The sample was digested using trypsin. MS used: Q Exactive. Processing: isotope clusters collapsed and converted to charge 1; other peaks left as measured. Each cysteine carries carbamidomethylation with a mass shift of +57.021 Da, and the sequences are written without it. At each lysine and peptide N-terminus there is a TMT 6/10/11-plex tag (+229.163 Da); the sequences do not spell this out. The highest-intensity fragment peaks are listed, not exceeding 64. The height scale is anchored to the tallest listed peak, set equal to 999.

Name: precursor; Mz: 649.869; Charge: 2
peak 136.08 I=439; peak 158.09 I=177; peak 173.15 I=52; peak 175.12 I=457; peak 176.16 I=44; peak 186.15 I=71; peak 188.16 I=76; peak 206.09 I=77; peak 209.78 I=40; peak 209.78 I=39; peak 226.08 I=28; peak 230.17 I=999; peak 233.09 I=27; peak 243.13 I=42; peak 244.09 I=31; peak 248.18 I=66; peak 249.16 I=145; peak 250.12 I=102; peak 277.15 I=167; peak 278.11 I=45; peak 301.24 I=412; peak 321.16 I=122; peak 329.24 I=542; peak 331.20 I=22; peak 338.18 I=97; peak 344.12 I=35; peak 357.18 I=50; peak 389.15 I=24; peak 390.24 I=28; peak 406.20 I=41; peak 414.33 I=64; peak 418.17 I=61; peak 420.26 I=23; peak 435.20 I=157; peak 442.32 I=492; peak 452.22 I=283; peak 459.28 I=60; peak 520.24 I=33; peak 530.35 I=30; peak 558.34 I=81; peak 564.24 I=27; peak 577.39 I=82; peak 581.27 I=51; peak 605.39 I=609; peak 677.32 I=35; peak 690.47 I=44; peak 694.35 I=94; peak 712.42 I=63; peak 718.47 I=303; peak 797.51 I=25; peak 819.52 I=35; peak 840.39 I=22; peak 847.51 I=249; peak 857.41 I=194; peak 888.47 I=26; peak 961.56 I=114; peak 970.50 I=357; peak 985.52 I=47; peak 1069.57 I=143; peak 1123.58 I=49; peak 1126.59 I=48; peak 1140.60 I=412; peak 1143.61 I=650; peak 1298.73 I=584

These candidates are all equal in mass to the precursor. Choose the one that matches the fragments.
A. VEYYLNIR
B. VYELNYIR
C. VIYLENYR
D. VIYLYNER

Option C. Matched b and y ion counts: 3 for A, 3 for B, 13 for C and 9 for D.

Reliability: confident, 99%
Marked peaks: imm Y 136.08, y1-NH3 158.09, y1 175.12, internal-EN-H2O 226.08, cleaved tag 230.17, internal-LE 243.13, internal-EN 244.09, internal-IY-CO 249.16, internal-NY-CO 250.12, internal-IY 277.15, internal-NY 278.11, a1 301.24, y2-NH3 321.16, b1 329.24, y2 338.18, internal-LEN 357.18, internal-IYL 390.24, internal-YLE 406.20, a2 414.33, y3-NH3 435.20, b2 442.32, y3 452.22, internal-YLEN 520.24, y4-NH3 564.24, a3 577.39, y4 581.27, b3 605.39, y5-NH3 677.32, a4 690.47, y5 694.35, b4 718.47, a5 819.52, y6-NH3 840.39, b5 847.51, y6 857.41, b6 961.56, y7 970.50, prec 1298.73